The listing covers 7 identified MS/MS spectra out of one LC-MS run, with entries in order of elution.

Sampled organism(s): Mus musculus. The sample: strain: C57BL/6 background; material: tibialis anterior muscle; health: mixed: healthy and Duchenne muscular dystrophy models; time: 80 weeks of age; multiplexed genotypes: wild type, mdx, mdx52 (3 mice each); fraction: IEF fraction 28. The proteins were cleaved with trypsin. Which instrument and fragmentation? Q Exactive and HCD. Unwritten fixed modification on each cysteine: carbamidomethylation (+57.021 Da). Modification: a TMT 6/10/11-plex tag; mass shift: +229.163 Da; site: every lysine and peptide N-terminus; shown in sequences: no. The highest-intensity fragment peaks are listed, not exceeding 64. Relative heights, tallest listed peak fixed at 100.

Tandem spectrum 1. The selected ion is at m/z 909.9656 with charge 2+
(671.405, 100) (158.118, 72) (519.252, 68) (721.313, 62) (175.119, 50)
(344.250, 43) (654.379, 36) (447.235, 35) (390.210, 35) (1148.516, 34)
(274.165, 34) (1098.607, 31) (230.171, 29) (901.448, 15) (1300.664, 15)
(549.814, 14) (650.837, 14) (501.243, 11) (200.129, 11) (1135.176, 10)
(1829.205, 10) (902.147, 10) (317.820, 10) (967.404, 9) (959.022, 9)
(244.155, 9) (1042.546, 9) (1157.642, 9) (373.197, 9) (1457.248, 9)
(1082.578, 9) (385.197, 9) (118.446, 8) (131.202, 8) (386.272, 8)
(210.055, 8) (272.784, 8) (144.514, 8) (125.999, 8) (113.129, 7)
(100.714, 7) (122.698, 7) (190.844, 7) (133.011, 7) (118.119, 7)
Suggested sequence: RLGDLQADSDESQR, probability 0.90
Modified residues: only the fixed ones; Calculated mass: 1817.9071 Da; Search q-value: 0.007; Protein: Unconventional myosin-XVIIIa (Myo18a, Q9JMH9); Measured neutral mass: 1817.917 Da; Order not shown by the fragments: L2-D4, L5-D8, S9-D10, S12-Q13
Ions assigned:
(671.405, 100)(b4+) (158.118, 72)(n/a) (519.252, 68)(y4+) (721.313, 62)(y6+) (175.119, 50)(y1+)
(344.250, 43)(n/a) (654.379, 36)(b4-NH3+) (447.235, 35)(n/a) (390.210, 35)(y3+) (1148.516, 34)(y10+)
(274.165, 34)(n/a) (1098.607, 31)(b8+) (230.171, 29)(whole tag) (901.448, 15)(parent-NH3++) (1300.664, 15)(b10+)
(549.814, 14)(b8++) (650.837, 14)(b10++) (501.243, 11)(y4-H2O+) (200.129, 11)(n/a) (1135.176, 10)(n/a)
(1829.205, 10)(n/a) (902.147, 10)(n/a) (317.820, 10)(n/a) (967.404, 9)(n/a) (959.022, 9)(n/a)
(244.155, 9)(n/a) (1042.546, 9)(n/a) (1157.642, 9)(n/a) (373.197, 9)(n/a) (1457.248, 9)(n/a)
(1082.578, 9)(n/a) (385.197, 9)(n/a) (118.446, 8)(n/a) (131.202, 8)(n/a) (386.272, 8)(b1+)
(210.055, 8)(n/a) (272.784, 8)(n/a) (144.514, 8)(n/a) (125.999, 8)(n/a) (113.129, 7)(n/a)
(100.714, 7)(n/a) (122.698, 7)(n/a) (190.844, 7)(n/a) (133.011, 7)(n/a) (118.119, 7)(n/a)

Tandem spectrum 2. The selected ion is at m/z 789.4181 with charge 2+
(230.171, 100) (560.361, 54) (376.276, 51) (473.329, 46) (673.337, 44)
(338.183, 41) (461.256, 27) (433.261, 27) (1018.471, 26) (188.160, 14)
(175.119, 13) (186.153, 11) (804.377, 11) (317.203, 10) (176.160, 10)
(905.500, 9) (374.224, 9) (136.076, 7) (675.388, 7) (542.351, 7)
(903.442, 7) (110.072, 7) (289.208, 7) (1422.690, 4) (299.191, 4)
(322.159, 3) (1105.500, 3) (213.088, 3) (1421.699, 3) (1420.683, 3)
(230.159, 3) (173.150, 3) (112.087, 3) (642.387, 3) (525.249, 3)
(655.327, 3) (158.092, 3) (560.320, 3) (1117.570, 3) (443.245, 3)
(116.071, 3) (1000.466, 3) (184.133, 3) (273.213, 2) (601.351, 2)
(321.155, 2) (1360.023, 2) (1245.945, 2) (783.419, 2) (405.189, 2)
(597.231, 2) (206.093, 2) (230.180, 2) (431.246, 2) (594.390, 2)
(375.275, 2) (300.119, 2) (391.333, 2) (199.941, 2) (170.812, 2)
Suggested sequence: SGSPDMVDSPK, probability 0.99
Modified residues: only the fixed ones; Calculated mass: 1576.8173 Da; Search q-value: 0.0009; Protein: Unconventional myosin-XVIIIa (Myo18a, A0A4Y5WWJ7); Measured neutral mass: 1576.822 Da; Order not shown by the fragments: P4-D5
Ions assigned:
(230.171, 100)(whole tag) (560.361, 54)(y3+) (376.276, 51)(y1+) (473.329, 46)(y2+) (673.337, 44)(b5+)
(338.183, 41)(n/a) (461.256, 27)(b3+) (433.261, 27)(a3+) (1018.471, 26)(b8+) (188.160, 14)(n/a)
(175.119, 13)(n/a) (186.153, 11)(n/a) (804.377, 11)(b6+) (317.203, 10)(b1+) (176.160, 10)(n/a)
(905.500, 9)(y6+) (374.224, 9)(b2+) (136.076, 7)(n/a) (675.388, 7)(y4+) (542.351, 7)(y3-H2O+)
(903.442, 7)(b7+) (110.072, 7)(n/a) (289.208, 7)(a1+) (1422.690, 4)(n/a) (299.191, 4)(n/a)
(322.159, 3)(n/a) (1105.500, 3)(b9+) (213.088, 3)(int. PD) (1421.699, 3)(n/a) (1420.683, 3)(n/a)
(230.159, 3)(n/a) (173.150, 3)(n/a) (112.087, 3)(n/a) (642.387, 3)(n/a) (525.249, 3)(n/a)
(655.327, 3)(b5-H2O+) (158.092, 3)(n/a) (560.320, 3)(n/a) (1117.570, 3)(y8+) (443.245, 3)(b3-H2O+)
(116.071, 3)(n/a) (1000.466, 3)(b8-H2O+) (184.133, 3)(n/a) (273.213, 2)(n/a) (601.351, 2)(n/a)
(321.155, 2)(n/a) (1360.023, 2)(n/a) (1245.945, 2)(n/a) (783.419, 2)(n/a) (405.189, 2)(n/a)
(597.231, 2)(n/a) (206.093, 2)(n/a) (230.180, 2)(n/a) (431.246, 2)(n/a) (594.390, 2)(n/a)
(375.275, 2)(n/a) (300.119, 2)(int. SPD) (391.333, 2)(n/a) (199.941, 2)(n/a) (170.812, 2)(n/a)

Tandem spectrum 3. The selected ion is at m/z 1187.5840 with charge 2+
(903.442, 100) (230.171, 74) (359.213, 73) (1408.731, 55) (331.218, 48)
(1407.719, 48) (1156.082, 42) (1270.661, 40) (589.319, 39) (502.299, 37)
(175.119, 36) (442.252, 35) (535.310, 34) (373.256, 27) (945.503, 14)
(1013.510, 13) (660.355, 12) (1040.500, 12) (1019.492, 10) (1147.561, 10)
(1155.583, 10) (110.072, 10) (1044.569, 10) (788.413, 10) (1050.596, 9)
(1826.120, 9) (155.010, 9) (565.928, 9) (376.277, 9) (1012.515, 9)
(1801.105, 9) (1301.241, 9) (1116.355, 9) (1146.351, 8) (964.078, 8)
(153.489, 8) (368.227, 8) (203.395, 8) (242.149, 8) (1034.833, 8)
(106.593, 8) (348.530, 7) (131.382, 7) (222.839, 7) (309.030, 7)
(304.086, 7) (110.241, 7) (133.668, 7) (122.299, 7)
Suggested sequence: EM(ox)FAQDHPEVNSLEEVVR, probability 0.90
Modified residues: oxidation on M2; Calculated mass: 2373.1474 Da; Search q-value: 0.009; Protein: NADP-dependent malic enzyme, mitochondrial (Me3, Q8BMF3); Measured neutral mass: 2373.153 Da; Order not shown by the fragments: M2-D6, P8-E9, N11-E14
Ions assigned:
(903.442, 100)(b6-CH4SO+) (230.171, 74)(whole tag) (359.213, 73)(b1+) (1408.731, 55)(y12+ 13C) (331.218, 48)(a1+)
(1407.719, 48)(y12+) (1156.082, 42)(n/a) (1270.661, 40)(y11+) (589.319, 39)(b3-CH4SO+) (502.299, 37)(y4+)
(175.119, 36)(y1+) (442.252, 35)(b2-CH4SO+) (535.310, 34)(n/a) (373.256, 27)(y3+) (945.503, 14)(y8+)
(1013.510, 13)(n/a) (660.355, 12)(b4-CH4SO+) (1040.500, 12)(b7-CH4SO+) (1019.492, 10)(n/a) (1147.561, 10)(n/a)
(1155.583, 10)(parent-CH4SO++) (110.072, 10)(immonium H) (1044.569, 10)(y9+) (788.413, 10)(b5-CH4SO+) (1050.596, 9)(n/a)
(1826.120, 9)(n/a) (155.010, 9)(n/a) (565.928, 9)(n/a) (376.277, 9)(n/a) (1012.515, 9)(n/a)
(1801.105, 9)(n/a) (1301.241, 9)(n/a) (1116.355, 9)(n/a) (1146.351, 8)(n/a) (964.078, 8)(n/a)
(153.489, 8)(n/a) (368.227, 8)(n/a) (203.395, 8)(n/a) (242.149, 8)(n/a) (1034.833, 8)(n/a)
(106.593, 8)(n/a) (348.530, 7)(n/a) (131.382, 7)(n/a) (222.839, 7)(n/a) (309.030, 7)(n/a)
(304.086, 7)(n/a) (110.241, 7)(n/a) (133.668, 7)(n/a) (122.299, 7)(n/a)

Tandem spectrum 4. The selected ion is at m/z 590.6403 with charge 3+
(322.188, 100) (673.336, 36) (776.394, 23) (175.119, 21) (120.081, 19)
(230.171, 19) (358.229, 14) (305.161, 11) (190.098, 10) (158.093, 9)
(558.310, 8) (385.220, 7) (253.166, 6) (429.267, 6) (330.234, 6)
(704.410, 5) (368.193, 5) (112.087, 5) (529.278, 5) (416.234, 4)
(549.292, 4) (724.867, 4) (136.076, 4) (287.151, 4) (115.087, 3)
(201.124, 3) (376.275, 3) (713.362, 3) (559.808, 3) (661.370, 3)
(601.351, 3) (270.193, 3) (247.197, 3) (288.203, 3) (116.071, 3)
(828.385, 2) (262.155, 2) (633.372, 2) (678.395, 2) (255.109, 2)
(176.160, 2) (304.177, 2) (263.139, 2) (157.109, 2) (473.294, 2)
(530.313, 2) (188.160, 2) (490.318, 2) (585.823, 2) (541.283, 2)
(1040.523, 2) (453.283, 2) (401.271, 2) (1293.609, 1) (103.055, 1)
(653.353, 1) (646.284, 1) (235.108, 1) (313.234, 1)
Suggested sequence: QAEDIRDIYDFR, probability 0.99
Modified residues: only the fixed ones; Calculated mass: 1768.8947 Da; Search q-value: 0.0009; Protein: Calcium/calmodulin-dependent protein kinase type 1 (Camk1, Q91YS8); Measured neutral mass: 1768.899 Da; Order not shown by the fragments: I5-R6, Y9-D10
Ions assigned:
(322.188, 100)(y2+) (673.336, 36)(b4+) (776.394, 23)(n/a) (175.119, 21)(y1+) (120.081, 19)(immonium F)
(230.171, 19)(whole tag) (358.229, 14)(b1+) (305.161, 11)(y2-NH3+) (190.098, 10)(n/a) (158.093, 9)(y1-NH3+)
(558.310, 8)(b3+) (385.220, 7)(int. DIR) (253.166, 6)(n/a) (429.267, 6)(b2+) (330.234, 6)(a1+)
(704.410, 5)(n/a) (368.193, 5)(n/a) (112.087, 5)(immonium R-NH3) (529.278, 5)(b7++) (416.234, 4)(n/a)
(549.292, 4)(y8++) (724.867, 4)(b10++) (136.076, 4)(immonium Y) (287.151, 4)(n/a) (115.087, 3)(n/a)
(201.124, 3)(n/a) (376.275, 3)(n/a) (713.362, 3)(y5+) (559.808, 3)(n/a) (661.370, 3)(n/a)
(601.351, 3)(n/a) (270.193, 3)(int. IR) (247.197, 3)(n/a) (288.203, 3)(n/a) (116.071, 3)(n/a)
(828.385, 2)(y6+) (262.155, 2)(n/a) (633.372, 2)(n/a) (678.395, 2)(n/a) (255.109, 2)(n/a)
(176.160, 2)(n/a) (304.177, 2)(y2-H2O+) (263.139, 2)(n/a) (157.109, 2)(y1-H2O+) (473.294, 2)(n/a)
(530.313, 2)(a3+) (188.160, 2)(n/a) (490.318, 2)(n/a) (585.823, 2)(b8++) (541.283, 2)(b3-NH3+)
(1040.523, 2)(b7-NH3+) (453.283, 2)(n/a) (401.271, 2)(a2+) (1293.609, 1)(n/a) (103.055, 1)(n/a)
(653.353, 1)(n/a) (646.284, 1)(n/a) (235.108, 1)(n/a) (313.234, 1)(n/a)

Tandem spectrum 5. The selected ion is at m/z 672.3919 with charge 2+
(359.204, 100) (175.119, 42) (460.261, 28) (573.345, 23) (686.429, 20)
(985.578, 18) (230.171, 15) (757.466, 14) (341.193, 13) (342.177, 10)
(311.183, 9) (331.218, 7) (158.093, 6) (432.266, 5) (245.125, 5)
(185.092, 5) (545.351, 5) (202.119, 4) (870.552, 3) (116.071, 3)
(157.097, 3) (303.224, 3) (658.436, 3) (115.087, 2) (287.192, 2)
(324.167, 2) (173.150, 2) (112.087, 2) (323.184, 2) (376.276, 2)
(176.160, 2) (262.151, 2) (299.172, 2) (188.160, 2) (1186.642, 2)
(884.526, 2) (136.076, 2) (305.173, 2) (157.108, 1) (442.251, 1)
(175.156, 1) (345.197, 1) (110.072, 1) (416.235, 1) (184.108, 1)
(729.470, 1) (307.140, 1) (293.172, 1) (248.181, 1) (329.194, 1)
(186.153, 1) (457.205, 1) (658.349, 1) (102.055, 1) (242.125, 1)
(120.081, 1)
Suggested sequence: TELLALDPSR, probability 0.99
Modified residues: only the fixed ones; Calculated mass: 1342.7659 Da; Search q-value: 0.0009; Measured neutral mass: 1342.769 Da; Order not shown by the fragments: none
Ions assigned:
(359.204, 100)(y3+) (175.119, 42)(y1+) (460.261, 28)(b2+) (573.345, 23)(b3+) (686.429, 20)(b4+)
(985.578, 18)(b7+) (230.171, 15)(whole tag) (757.466, 14)(b5+) (341.193, 13)(y3-H2O+) (342.177, 10)(y3-NH3+)
(311.183, 9)(n/a) (331.218, 7)(b1+) (158.093, 6)(y1-NH3+) (432.266, 5)(a2+) (245.125, 5)(y2-NH3+)
(185.092, 5)(int. PS) (545.351, 5)(a3+) (202.119, 4)(n/a) (870.552, 3)(b6+) (116.071, 3)(n/a)
(157.097, 3)(int. PS-CO) (303.224, 3)(a1+) (658.436, 3)(a4+) (115.087, 2)(n/a) (287.192, 2)(n/a)
(324.167, 2)(n/a) (173.150, 2)(n/a) (112.087, 2)(immonium R-NH3) (323.184, 2)(n/a) (376.276, 2)(n/a)
(176.160, 2)(n/a) (262.151, 2)(y2+) (299.172, 2)(n/a) (188.160, 2)(n/a) (1186.642, 2)(n/a)
(884.526, 2)(y8+) (136.076, 2)(n/a) (305.173, 2)(n/a) (157.108, 1)(y1-H2O+) (442.251, 1)(b2-H2O+)
(175.156, 1)(n/a) (345.197, 1)(n/a) (110.072, 1)(n/a) (416.235, 1)(n/a) (184.108, 1)(n/a)
(729.470, 1)(a5+) (307.140, 1)(n/a) (293.172, 1)(n/a) (248.181, 1)(n/a) (329.194, 1)(n/a)
(186.153, 1)(n/a) (457.205, 1)(y4-NH3+) (658.349, 1)(y6+) (102.055, 1)(immonium E) (242.125, 1)(n/a)
(120.081, 1)(n/a)

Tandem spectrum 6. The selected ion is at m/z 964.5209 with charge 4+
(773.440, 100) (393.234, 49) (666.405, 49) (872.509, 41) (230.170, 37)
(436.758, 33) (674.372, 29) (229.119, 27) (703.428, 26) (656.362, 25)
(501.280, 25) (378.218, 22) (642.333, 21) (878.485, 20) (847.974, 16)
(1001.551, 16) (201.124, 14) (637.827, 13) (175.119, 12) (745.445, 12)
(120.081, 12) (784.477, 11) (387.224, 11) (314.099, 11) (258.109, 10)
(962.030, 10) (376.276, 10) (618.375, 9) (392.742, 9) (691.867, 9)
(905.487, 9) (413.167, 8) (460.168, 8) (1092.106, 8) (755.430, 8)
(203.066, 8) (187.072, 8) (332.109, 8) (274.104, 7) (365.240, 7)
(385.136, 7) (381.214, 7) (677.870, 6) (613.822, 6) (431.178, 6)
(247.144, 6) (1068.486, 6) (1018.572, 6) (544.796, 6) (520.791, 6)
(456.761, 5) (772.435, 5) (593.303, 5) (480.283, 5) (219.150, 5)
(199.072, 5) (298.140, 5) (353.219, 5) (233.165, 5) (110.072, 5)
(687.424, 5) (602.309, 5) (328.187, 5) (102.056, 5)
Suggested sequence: YPPSVVESDAADIVFLIDSSDAVKPDGIAHIR, probability 0.90
Modified residues: only the fixed ones; Calculated mass: 3854.0508 Da; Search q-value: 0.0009; Protein: Collagen alpha-3(VI) chain (Col6a3, E9PWQ3); Measured neutral mass: 3854.054 Da; Order not shown by the fragments: P2-S4, S8-V14, S19-D21, A22-V23, P25-D26, G27-I31
Ions assigned:
(773.440, 100)(b5+) (393.234, 49)(b1+) (666.405, 49)(y6+) (872.509, 41)(b6+) (230.170, 37)(whole tag)
(436.758, 33)(n/a) (674.372, 29)(b4+) (229.119, 27)(int. VE) (703.428, 26)(y11++) (656.362, 25)(b4-H2O+)
(501.280, 25)(n/a) (378.218, 22)(n/a) (642.333, 21)(n/a) (878.485, 20)(y8+) (847.974, 16)(y14++)
(1001.551, 16)(b7+) (201.124, 14)(int. VE-CO) (637.827, 13)(n/a) (175.119, 12)(y1+) (745.445, 12)(a5+)
(120.081, 12)(immonium F) (784.477, 11)(n/a) (387.224, 11)(n/a) (314.099, 11)(int. ESD-H2O) (258.109, 10)(int. DAA)
(962.030, 10)(y16++) (376.276, 10)(n/a) (618.375, 9)(y9++) (392.742, 9)(n/a) (691.867, 9)(n/a)
(905.487, 9)(y15++) (413.167, 8)(n/a) (460.168, 8)(n/a) (1092.106, 8)(y18++) (755.430, 8)(b5-H2O+)
(203.066, 8)(int. SD) (187.072, 8)(int. DA) (332.109, 8)(int. ESD) (274.104, 7)(int. SDA) (365.240, 7)(a1+)
(385.136, 7)(n/a) (381.214, 7)(int. PPSV) (677.870, 6)(n/a) (613.822, 6)(n/a) (431.178, 6)(int. VESD)
(247.144, 6)(int. VF) (1068.486, 6)(n/a) (1018.572, 6)(y17++) (544.796, 6)(n/a) (520.791, 6)(n/a)
(456.761, 5)(n/a) (772.435, 5)(n/a) (593.303, 5)(n/a) (480.283, 5)(int. PPSVV) (219.150, 5)(int. VF-CO)
(199.072, 5)(n/a) (298.140, 5)(n/a) (353.219, 5)(n/a) (233.165, 5)(n/a) (110.072, 5)(immonium H)
(687.424, 5)(n/a) (602.309, 5)(n/a) (328.187, 5)(int. VVE) (102.056, 5)(immonium E)

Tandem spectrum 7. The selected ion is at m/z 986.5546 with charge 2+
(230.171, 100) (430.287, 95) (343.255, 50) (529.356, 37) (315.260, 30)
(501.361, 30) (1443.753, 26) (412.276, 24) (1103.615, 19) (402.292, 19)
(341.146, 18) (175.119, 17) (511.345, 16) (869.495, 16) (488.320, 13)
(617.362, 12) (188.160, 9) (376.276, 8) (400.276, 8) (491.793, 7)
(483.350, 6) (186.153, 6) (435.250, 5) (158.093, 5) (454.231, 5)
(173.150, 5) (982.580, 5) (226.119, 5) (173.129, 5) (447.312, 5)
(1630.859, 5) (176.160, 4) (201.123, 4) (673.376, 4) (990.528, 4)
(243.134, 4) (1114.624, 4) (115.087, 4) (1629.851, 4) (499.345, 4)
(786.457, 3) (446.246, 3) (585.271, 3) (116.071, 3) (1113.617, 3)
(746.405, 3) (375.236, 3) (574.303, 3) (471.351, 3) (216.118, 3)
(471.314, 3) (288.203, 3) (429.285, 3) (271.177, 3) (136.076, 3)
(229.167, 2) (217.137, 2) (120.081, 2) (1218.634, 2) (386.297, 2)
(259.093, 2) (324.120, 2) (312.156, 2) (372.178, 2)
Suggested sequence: LSVPQDLMIEELSLR, probability 0.99
Modified residues: only the fixed ones; Calculated mass: 1971.0914 Da; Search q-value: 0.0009; Protein: Myozenin-3 (Myoz3, Q8R4E4); Measured neutral mass: 1971.095 Da; Order not shown by the fragments: P4-Q5
Ions assigned:
(230.171, 100)(whole tag) (430.287, 95)(b2+) (343.255, 50)(b1+) (529.356, 37)(b3+) (315.260, 30)(a1+)
(501.361, 30)(a3+) (1443.753, 26)(y12+) (412.276, 24)(b2-H2O+) (1103.615, 19)(y9+) (402.292, 19)(a2+)
(341.146, 18)(int. PQD) (175.119, 17)(y1+) (511.345, 16)(b3-H2O+) (869.495, 16)(b6+) (488.320, 13)(y4+)
(617.362, 12)(y5+) (188.160, 9)(n/a) (376.276, 8)(n/a) (400.276, 8)(n/a) (491.793, 7)(n/a)
(483.350, 6)(n/a) (186.153, 6)(n/a) (435.250, 5)(n/a) (158.093, 5)(y1-NH3+) (454.231, 5)(int. PQDL)
(173.150, 5)(n/a) (982.580, 5)(b7+) (226.119, 5)(int. PQ) (173.129, 5)(int. LS-CO) (447.312, 5)(n/a)
(1630.859, 5)(y14+ 13C) (176.160, 4)(n/a) (201.123, 4)(int. LS) (673.376, 4)(n/a) (990.528, 4)(y8+)
(243.134, 4)(int. IE) (1114.624, 4)(b8+ 13C) (115.087, 4)(n/a) (1629.851, 4)(y14+) (499.345, 4)(n/a)
(786.457, 3)(n/a) (446.246, 3)(n/a) (585.271, 3)(int. PQDLM) (116.071, 3)(n/a) (1113.617, 3)(b8+)
(746.405, 3)(y6+) (375.236, 3)(y3+) (574.303, 3)(n/a) (471.351, 3)(n/a) (216.118, 3)(n/a)
(471.314, 3)(n/a) (288.203, 3)(y2+) (429.285, 3)(n/a) (271.177, 3)(y2-NH3+) (136.076, 3)(n/a)
(229.167, 2)(n/a) (217.137, 2)(n/a) (120.081, 2)(n/a) (1218.634, 2)(y10+) (386.297, 2)(n/a)
(259.093, 2)(int. EE) (324.120, 2)(n/a) (312.156, 2)(n/a) (372.178, 2)(int. IEE)